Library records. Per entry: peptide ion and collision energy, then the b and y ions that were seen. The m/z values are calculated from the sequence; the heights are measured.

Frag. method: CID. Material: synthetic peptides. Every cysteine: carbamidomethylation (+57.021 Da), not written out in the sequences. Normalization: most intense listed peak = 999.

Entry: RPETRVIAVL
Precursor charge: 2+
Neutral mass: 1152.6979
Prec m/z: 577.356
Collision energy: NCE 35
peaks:
231.1703=40 <y2>,
254.1611=170 <b2>,
320.6799=130 <b5 2+>,
370.2141=60 <b6 2+>,
383.2037=300 <b3>,
415.2915=10 <y4>,
426.7561=100 <b7 2+>,
462.2747=390 <b8 2+>,
484.2514=30 <b4>,
499.3057=40 <y9 2+>,
511.8089=999 <b9 2+>,
640.3525=30 <b5>,
670.4610=20 <y6>,
739.4210=20 <b6>,
771.5087=509 <y7>,
900.5513=160 <y8>,
923.5421=20 <b8>,
997.6041=460 <y9>,
1022.6105=20 <b9>
//

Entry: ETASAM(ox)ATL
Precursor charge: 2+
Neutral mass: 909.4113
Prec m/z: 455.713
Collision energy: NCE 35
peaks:
132.1019=156 <y1>,
233.1496=187 <y2>,
302.1347=62 <b3>,
304.1867=312 <y3>,
389.1667=62 <b4>,
522.2592=94 <y5>,
607.2392=500 <b6>,
609.2913=125 <y6>,
678.2763=219 <b7>,
680.3284=62 <y7>,
779.3240=999 <b8>,
781.3760=31 <y8>
//

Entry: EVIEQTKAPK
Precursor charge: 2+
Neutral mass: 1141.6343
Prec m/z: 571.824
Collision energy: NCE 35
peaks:
229.1183=176 <b2>,
244.1656=470 <y2>,
315.2027=529 <y3>,
342.2024=59 <b3>,
401.2269=118 <y7 2+>,
443.2976=118 <y4>,
457.7689=999 <y8 2+>,
471.2449=59 <b4>,
507.3031=294 <y9 2+>,
544.3453=353 <y5>,
672.4039=470 <y6>,
700.3512=176 <b6>,
801.4465=764 <y7>,
828.4462=176 <b7>,
899.4833=529 <b8>,
914.5306=529 <y8>
//

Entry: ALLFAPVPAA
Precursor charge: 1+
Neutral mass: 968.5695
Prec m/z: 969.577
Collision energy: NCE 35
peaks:
445.2809=40 <b4>,
454.2660=290 <y5>,
516.3181=230 <b5>,
525.3031=80 <y6>,
613.3708=60 <b6>,
672.3715=60 <y7>,
712.4392=999 <b7>,
785.4556=40 <y8>,
809.4920=30 <b8>,
880.5291=290 <b9>,
898.5397=10 <y9>
//

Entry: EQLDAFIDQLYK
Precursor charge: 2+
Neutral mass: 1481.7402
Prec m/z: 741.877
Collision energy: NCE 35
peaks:
258.1085=50 <b2>,
310.1761=150 <y2>,
371.1925=30 <b3>,
423.2602=110 <y3>,
486.2195=10 <b4>,
551.3188=150 <y4>,
557.2566=80 <b5>,
613.3268=90 <y10 2+>,
666.3457=979 <y5>,
677.3561=20 <y11 2+>,
704.3250=90 <b6>,
779.4298=989 <y6>,
817.4091=100 <b7>,
926.4982=999 <y7>,
932.4360=50 <b8>,
997.5353=360 <y8>,
1060.4945=30 <b9>,
1112.5623=390 <y9>,
1173.5786=60 <b10>,
1225.6464=260 <y10>,
1336.6420=60 <b11>
//

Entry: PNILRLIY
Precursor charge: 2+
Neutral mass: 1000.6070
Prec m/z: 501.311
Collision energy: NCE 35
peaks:
182.0812=180 <y1>,
212.1030=340 <b2>,
295.1652=70 <y2>,
297.6897=70 <b5 2+>,
325.1870=190 <b3>,
354.2318=410 <b6 2+>,
408.2493=10 <y3>,
410.7738=999 <b7 2+>,
438.2711=40 <b4>,
564.3504=170 <y4>,
594.3722=110 <b5>,
677.4344=430 <y5>,
707.4563=390 <b6>,
790.5186=370 <y6>,
820.5403=340 <b7>,
904.5615=100 <y7>
//

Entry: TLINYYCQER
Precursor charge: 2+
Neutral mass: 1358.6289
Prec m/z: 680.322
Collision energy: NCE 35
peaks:
215.1390=150 <b2>,
304.1616=50 <y2>,
328.2231=120 <b3>,
432.2201=110 <y3>,
442.2660=100 <b4>,
459.6924=20 <y6 2+>,
516.7138=50 <y7 2+>,
573.2559=979 <y8 2+>,
592.2508=390 <y4>,
605.3293=230 <b5>,
629.7979=40 <y9 2+>,
755.3141=949 <y5>,
768.3926=90 <b6>,
918.3774=519 <y6>,
928.4233=30 <b7>,
1032.4204=999 <y7>,
1056.4819=30 <b8>,
1145.5044=390 <y8>,
1185.5245=60 <b9>
//

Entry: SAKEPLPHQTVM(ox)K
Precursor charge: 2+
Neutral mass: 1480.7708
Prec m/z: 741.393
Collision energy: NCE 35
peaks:
287.1714=80 <b3>,
294.1482=40 <y2>,
380.1945=30 <y6 2+>,
393.2166=10 <y3>,
416.2140=420 <b4>,
428.7209=20 <y7 2+>,
494.2643=50 <y4>,
513.2667=10 <b5>,
533.7893=40 <y9 2+>,
594.8222=20 <b11 2+>,
598.3106=60 <y10 2+>,
622.3229=60 <y5>,
626.3508=210 <b6>,
662.3581=250 <y11 2+>,
668.3399=150 <b12 2+>,
697.8766=40 <y12 2+>,
723.4036=170 <b7>,
759.3818=40 <y6>,
856.4346=490 <y7>,
860.4625=70 <b8>,
969.5186=20 <y8>,
988.5211=70 <b9>,
1066.5714=999 <y9>,
1089.5687=30 <b10>,
1188.6372=80 <b11>,
1195.6140=120 <y10>,
1335.6726=10 <b12>
//

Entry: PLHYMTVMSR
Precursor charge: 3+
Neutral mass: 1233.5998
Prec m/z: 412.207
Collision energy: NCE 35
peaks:
175.1190=20 <y1>,
197.0994=40 <y3 2+>,
211.1441=20 <b2>,
246.6336=70 <y4 2+>,
256.1368=50 <b4 2+>,
262.1510=190 <y2>,
297.1574=50 <y5 2+>,
321.6570=260 <b5 2+>,
348.2030=140 <b3>,
362.6777=20 <y6 2+>,
372.1809=220 <b6 2+>,
393.1915=999 <y3>,
421.7151=70 <b7 2+>,
444.2093=30 <y7 2+>,
487.2354=10 <b8 2+>,
492.2599=390 <y4>,
511.2664=210 <b4>,
512.7388=90 <y8 2+>,
530.7513=10 <b9 2+>,
569.2808=60 <y9 2+>,
593.3076=569 <y5>,
642.3068=120 <b5>,
724.3480=30 <y6>,
743.3545=160 <b6>,
842.4229=50 <b7>
//